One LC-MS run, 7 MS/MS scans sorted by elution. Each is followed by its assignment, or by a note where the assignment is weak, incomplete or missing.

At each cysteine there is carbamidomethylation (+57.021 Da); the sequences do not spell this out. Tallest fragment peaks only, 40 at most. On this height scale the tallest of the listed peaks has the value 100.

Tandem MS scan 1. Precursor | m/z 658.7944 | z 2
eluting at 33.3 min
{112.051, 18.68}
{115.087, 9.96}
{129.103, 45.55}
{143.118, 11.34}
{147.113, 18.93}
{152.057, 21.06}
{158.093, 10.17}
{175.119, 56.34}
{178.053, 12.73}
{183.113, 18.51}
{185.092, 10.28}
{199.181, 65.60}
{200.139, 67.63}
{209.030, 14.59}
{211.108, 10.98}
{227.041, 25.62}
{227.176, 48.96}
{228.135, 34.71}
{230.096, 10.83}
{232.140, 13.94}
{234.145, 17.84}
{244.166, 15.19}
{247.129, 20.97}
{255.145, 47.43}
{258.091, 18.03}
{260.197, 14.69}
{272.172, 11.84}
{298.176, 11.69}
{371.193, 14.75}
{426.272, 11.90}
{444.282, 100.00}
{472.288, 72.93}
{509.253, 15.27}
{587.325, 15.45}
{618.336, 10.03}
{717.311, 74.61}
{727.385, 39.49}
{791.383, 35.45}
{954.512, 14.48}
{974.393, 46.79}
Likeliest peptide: LNNPCPNCNGR selected as M+1 - very likely
Theoretical neutral mass: 1314.5557 Da
Assigned peaks: 717.311 y6; 200.139 a2; 175.119 y1; 974.393 y8; 228.135 b2; 232.140 y2; 211.108 b2-NH3; 158.093 y1-NH3

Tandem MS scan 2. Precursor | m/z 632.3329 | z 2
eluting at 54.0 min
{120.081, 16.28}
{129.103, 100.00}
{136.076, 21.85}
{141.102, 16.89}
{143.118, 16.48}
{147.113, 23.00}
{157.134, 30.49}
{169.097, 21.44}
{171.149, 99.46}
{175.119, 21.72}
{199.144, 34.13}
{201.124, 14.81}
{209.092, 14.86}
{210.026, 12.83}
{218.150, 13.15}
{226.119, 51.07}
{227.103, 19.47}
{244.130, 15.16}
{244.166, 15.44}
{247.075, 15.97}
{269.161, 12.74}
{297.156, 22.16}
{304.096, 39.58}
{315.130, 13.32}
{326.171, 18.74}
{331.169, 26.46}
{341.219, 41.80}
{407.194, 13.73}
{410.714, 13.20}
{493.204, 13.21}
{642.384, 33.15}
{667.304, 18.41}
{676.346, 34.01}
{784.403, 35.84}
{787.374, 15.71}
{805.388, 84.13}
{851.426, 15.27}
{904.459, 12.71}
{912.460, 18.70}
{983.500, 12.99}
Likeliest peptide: DKYVDPEVVAK selected as M+1 - very likely
Theoretical neutral mass: 1261.6554 Da
Assigned peaks: 129.103 y1-H2O; 226.119 b2-H2O; 642.384 y6; 147.113 y1; 136.076 immonium Y; 227.103 b2-NH3; 244.130 b2; 201.124 y2-NH3; 407.194 b3; 218.150 y2

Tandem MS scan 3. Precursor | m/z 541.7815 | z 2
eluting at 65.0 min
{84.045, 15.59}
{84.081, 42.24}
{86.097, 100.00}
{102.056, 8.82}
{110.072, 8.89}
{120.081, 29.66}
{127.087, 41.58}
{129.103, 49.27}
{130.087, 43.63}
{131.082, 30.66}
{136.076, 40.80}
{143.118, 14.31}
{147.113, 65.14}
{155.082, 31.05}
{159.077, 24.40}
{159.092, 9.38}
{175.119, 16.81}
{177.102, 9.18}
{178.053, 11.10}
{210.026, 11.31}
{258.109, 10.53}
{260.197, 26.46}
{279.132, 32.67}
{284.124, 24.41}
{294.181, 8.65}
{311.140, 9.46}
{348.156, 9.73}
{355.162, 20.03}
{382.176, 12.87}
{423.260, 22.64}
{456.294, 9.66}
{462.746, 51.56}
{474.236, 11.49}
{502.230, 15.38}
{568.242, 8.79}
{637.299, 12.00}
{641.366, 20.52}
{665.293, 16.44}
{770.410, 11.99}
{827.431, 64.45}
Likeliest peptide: TGPGEAFYIK - near certain
Theoretical neutral mass: 1081.5444 Da
Assigned peaks: 86.097 immonium L/I; 147.113 y1; 827.431 y7; 462.746 y8²⁺; 129.103 y1-H2O; 130.087 y1-NH3; 84.081 immonium K-NH3; 127.087 GP-CO internal; 136.076 immonium Y; 155.082 GP internal; 131.082 a2; 120.081 immonium F; 260.197 y2; 284.124 PGE internal; 159.077 b2; 423.260 y3; 641.366 y5; 355.162 PGEA internal; 665.293 PGEAFY internal; 84.045 immonium E-H2O; 502.230 PGEAF internal; 382.176 AFY internal; 770.410 y6; 258.109 GEA internal; 348.156 EAF internal; 311.140 FY internal; 102.056 immonium E

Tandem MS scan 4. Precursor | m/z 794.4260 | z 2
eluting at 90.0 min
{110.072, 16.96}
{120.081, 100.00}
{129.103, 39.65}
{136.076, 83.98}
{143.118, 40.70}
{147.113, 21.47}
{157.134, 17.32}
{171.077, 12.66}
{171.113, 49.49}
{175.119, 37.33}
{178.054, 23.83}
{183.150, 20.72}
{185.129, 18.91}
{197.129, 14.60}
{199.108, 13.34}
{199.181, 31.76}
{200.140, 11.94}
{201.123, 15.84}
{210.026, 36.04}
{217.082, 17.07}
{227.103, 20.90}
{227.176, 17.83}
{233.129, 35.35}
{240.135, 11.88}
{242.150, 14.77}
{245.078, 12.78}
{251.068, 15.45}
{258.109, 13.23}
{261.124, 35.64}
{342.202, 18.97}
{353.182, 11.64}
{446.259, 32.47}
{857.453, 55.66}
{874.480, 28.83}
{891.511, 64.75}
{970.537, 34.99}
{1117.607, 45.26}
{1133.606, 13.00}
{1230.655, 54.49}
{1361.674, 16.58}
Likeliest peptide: VAADPYIGTLTFYR selected as M+1 - very likely
Theoretical neutral mass: 1585.8140 Da
Assigned peaks: 120.081 immonium F; 136.076 immonium Y; 857.453 y7; 1230.655 y10; 171.113 b2; 143.118 a2; 175.119 y1; 261.124 PY internal; 233.129 PY-CO internal; 970.537 y8; 242.150 b3; 258.109 AAD internal; 1133.606 y9

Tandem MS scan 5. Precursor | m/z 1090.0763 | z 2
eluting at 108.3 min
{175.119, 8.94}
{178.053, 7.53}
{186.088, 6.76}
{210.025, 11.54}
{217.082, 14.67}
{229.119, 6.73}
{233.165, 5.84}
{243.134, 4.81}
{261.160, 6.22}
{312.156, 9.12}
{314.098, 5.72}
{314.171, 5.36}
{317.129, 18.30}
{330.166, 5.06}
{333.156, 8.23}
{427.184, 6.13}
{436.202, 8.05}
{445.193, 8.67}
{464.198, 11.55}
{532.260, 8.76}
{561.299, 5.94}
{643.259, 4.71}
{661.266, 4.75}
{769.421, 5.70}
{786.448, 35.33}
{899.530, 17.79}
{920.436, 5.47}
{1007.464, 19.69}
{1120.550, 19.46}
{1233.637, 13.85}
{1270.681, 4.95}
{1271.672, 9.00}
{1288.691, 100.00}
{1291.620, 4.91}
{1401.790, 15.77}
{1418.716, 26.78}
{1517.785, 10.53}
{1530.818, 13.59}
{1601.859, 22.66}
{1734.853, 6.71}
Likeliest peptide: MGQFIAELPYEIPLSTVNR selected as M+1 - near certain
Theoretical neutral mass: 2177.1191 Da
Assigned peaks: 1288.691 y11; 786.448 y7; 1601.859 y14; 317.129 b3; 899.530 y8; 1530.818 y13; 464.198 b4; 1271.672 y11-NH3; 175.119 y1; 333.156 GQF internal; 436.202 a4; 186.088 GQ internal; 261.160 FI internal; 233.165 FI-CO internal; 769.421 y7-NH3; 314.171 IAE internal; 1270.681 y11-H2O; 243.134 EL internal

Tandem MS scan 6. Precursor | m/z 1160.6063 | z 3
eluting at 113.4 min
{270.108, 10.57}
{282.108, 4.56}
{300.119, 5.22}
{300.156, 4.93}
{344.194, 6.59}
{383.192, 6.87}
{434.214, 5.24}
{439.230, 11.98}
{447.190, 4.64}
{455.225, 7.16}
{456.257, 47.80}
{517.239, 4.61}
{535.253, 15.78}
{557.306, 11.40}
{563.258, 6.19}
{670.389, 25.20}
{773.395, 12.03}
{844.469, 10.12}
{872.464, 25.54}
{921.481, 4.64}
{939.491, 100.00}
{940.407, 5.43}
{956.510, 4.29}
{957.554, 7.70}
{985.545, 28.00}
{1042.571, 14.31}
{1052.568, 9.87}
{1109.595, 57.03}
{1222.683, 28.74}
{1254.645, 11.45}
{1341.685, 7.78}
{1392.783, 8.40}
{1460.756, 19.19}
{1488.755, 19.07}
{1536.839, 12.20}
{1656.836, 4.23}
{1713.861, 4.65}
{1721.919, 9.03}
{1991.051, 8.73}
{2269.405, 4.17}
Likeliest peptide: YNRD(me)PLVLGPDSFPATGEGSGLLGLPGDLTPPSR - very likely
Theoretical neutral mass: 3478.7732 Da
Assigned peaks: 939.491 y9; 1109.595 y11; 456.257 y4; 1222.683 y12; 985.545 b8; 872.464 b7; 670.389 y6; 1460.756 a13; 1488.755 b13; 1042.571 b9; 1536.839 y16; 773.395 b6; 439.230 y4-NH3; 1254.645 b11; 557.306 y5; 270.108 GPD internal; 844.469 a7; 1052.568 y10; 1392.783 y14; 1341.685 b12; 957.554 a8; 383.192 LGPD internal; 563.258 b4; 434.214 b3; 300.119 PDS internal; 447.190 PDSF internal; 921.481 y9-H2O; 282.108 PDS-H2O internal; 1656.836 b15

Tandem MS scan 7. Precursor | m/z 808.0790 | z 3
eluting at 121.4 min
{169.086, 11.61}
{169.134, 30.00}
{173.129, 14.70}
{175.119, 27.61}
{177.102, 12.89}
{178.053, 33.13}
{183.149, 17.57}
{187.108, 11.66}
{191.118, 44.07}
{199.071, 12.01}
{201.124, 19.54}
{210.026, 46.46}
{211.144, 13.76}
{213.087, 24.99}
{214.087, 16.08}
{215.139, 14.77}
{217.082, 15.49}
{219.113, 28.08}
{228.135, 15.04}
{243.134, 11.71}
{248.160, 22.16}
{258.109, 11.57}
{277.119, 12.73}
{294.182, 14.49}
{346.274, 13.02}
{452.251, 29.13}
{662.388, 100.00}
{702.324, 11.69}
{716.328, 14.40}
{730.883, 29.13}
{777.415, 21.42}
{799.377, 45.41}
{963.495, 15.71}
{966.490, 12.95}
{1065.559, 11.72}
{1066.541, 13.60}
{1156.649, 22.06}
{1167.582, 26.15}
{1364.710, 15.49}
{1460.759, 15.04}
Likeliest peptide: AFENELGVQAPVGFWDPLGFTK - likely; AFESELGVQPPVGFWDPLGFTK selected as M+1 - long shot
Different peptides fit this precursor.
Assigned peaks, taking the likeliest candidate: 662.388 y6; 191.118 a2; 452.251 y4; 219.113 b2; 1167.582 y10; 248.160 y2; 777.415 y7; 963.495 y8; 702.324 PVGFWD internal

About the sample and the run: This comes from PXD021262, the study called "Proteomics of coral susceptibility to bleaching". The digest was prepared with trypsin. Instrument used: Q Exactive. Fragmentation used: HCD.